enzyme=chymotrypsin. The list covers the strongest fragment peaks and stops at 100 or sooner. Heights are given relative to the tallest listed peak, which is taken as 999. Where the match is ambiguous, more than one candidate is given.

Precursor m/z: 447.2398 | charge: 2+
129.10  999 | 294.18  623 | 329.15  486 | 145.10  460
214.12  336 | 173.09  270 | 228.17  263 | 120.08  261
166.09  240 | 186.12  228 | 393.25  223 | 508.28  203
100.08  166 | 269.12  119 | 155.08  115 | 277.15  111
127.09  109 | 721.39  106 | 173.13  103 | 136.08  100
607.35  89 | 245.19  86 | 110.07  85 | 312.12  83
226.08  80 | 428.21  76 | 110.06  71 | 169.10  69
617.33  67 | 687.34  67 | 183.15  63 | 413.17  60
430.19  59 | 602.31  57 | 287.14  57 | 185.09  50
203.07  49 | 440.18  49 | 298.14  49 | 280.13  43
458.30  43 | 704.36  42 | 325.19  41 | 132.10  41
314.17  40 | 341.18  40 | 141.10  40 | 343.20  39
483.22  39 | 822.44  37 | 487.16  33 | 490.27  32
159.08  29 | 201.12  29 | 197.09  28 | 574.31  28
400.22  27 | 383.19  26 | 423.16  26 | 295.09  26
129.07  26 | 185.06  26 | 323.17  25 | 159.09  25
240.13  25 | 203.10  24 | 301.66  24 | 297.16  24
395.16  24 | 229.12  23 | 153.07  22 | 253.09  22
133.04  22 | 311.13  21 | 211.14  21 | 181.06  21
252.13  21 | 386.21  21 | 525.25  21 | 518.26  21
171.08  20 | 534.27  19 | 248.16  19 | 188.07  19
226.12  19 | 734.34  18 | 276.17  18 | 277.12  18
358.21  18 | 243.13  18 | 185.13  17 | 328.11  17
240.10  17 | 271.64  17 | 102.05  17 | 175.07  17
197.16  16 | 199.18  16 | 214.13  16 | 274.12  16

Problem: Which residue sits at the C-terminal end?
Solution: Phenylalanine (F)

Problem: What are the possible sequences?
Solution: ATNVDVKF
Confidence: firm, 99%

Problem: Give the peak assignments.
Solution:
120.08 → Imm-F
145.10 → a2
155.08 → b2-18
166.09 → y1
173.09 → b2
269.12 → b3-18
276.17 → y2-18
277.15 → y2-17
287.14 → b3
294.18 → y2
314.17 → int VDV
329.15 → int NVD
343.20 → int DVK
358.21 → a4
386.21 → b4
393.25 → y3
428.21 → int NVDV
430.19 → int TNVD
483.22 → b5-18
490.27 → y4-18
508.28 → y4
607.35 → y5
704.36 → y6-17
721.39 → y6
822.44 → y7

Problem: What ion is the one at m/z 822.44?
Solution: m/z 822.44 is labelled y7, which refers to the last 7 residues (TNVDVKF), charge 1+.